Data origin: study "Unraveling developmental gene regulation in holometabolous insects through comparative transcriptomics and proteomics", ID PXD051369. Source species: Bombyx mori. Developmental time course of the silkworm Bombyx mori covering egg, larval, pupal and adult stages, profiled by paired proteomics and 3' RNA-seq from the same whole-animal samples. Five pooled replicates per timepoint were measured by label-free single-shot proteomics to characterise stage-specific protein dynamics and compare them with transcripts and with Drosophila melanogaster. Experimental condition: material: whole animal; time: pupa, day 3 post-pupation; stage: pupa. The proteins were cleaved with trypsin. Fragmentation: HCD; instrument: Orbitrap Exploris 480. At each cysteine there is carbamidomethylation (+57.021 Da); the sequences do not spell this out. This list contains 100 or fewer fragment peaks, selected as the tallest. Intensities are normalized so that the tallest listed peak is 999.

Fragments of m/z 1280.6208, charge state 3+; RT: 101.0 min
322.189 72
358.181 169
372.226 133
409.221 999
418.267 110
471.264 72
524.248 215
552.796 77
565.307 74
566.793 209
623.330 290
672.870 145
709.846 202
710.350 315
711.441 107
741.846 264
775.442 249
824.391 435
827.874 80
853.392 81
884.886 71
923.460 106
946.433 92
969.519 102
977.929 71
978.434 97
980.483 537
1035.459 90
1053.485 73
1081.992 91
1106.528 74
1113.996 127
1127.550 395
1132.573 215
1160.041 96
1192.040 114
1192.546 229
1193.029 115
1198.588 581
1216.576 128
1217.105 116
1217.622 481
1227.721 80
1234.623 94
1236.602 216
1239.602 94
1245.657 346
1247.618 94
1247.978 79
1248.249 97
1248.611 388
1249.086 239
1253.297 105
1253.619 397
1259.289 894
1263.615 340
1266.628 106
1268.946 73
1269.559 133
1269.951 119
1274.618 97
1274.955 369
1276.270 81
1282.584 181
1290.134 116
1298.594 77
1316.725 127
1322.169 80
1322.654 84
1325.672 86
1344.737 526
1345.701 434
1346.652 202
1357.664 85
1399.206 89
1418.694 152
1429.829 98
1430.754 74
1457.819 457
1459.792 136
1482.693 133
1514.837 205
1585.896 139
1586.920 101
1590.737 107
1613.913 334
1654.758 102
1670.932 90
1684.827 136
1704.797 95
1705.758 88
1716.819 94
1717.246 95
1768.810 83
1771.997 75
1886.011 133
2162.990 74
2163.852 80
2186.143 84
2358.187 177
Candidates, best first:
1. ILNTERNQYLVLGVGTNWNGDHM(+15.99)AFGVNSVDSFR	very high
Molecular formula: C168H255N49O53S
Calculated monoisotopic mass: 3838.8486 Da
Mass error: -2.1 ppm
Bond coverage: 22 of 33
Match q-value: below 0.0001
Order not fixed by the main ion series: I1-Q8, G20-D21, H22-M23, S29-V30, F33-R34
Peaks accounted for: 322.189: y2 | 409.221: y3 | 524.248: y4 | 710.350: y6 | 824.391: y7 | 923.460: y8 | 980.483: y9 | 1127.550: y10 | 1198.588: y11 | 1482.693: y13 | 741.846: y13++ | 827.874: y15++ | 884.886: y16++ | 977.929: y17++ | 1113.996: y20++ | 1192.040: y22++ | 969.519: b8 | 1132.573: b9 | 566.793: b9++ | 1245.657: b10 | 623.330: b10++ | 1344.737: b11 | 672.870: b11++ | 1457.819: b12 | 1514.837: b13 | 1613.913: b14 | 1670.932: b15 | 1771.997: b16 | 1886.011: b17 | 2186.143: b19 | 2358.187: b21 | 1418.694: y13-CH4SO | 709.846: y13-CH4SO++ | 1590.737: y15-CH4SO | 1081.992: y20-CH4SO++ | 1160.041: y22-CH4SO++ | 1239.602: b22-NH3++ | 1429.829: a12 | 1259.289: prec-CH4SO+++ | 1274.618: prec-H2O+++ | 1274.955: prec-NH3+++ | 978.434: y17++ M+1 | 1192.546: y22++ M+1